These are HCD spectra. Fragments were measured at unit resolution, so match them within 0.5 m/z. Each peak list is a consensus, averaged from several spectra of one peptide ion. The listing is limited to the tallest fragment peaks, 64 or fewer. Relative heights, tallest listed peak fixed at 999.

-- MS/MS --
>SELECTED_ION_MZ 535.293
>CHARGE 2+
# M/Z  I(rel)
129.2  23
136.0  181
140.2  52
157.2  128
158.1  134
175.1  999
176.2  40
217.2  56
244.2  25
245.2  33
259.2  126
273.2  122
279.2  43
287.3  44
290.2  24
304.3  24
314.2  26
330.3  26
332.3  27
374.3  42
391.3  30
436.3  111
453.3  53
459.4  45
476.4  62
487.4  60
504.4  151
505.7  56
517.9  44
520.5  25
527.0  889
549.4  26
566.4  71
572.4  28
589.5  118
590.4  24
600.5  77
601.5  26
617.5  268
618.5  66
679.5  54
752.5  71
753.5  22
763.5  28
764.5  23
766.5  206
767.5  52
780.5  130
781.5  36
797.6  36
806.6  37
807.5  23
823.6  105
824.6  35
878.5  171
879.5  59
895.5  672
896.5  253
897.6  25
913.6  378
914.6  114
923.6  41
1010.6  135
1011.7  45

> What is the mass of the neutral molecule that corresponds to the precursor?
Mass (neutral) 1068.571 Da, computed as (m/z − 1.00728) × 2.

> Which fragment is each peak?
y1 at 175.1 | y2 at 290.2 | y3 at 453.3 | y4 at 566.4 | y5 at 679.5 | y6 at 766.5 | y7 at 913.6 | b2 at 304.3 | b3 at 391.3 | b4 at 504.4 | b5 at 617.5 | b6 at 780.5 | b7 at 895.5 | y1-H2O at 157.2 | y1-NH3 at 158.1 | y2-NH3 at 273.2 | y3-NH3 at 436.3 | y4-NH3 at 549.4 | b2-NH3 at 287.3 | b3-NH3 at 374.3 | b4-NH3 at 487.4 | b5-NH3 at 600.5 | b6-NH3 at 763.5 | b7-NH3 at 878.5 | a1 at 129.2 | a4 at 476.4 | a5 at 589.5 | a6 at 752.5 | imm(Y) at 136.0 | b5-NH3 isotope at 601.5 | b5 isotope at 618.5 | y6 isotope at 767.5 | b6 isotope at 781.5 | b7-NH3 isotope at 879.5 | y7 isotope at 914.6

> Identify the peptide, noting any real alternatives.
RFSIIYDR, probability 0.99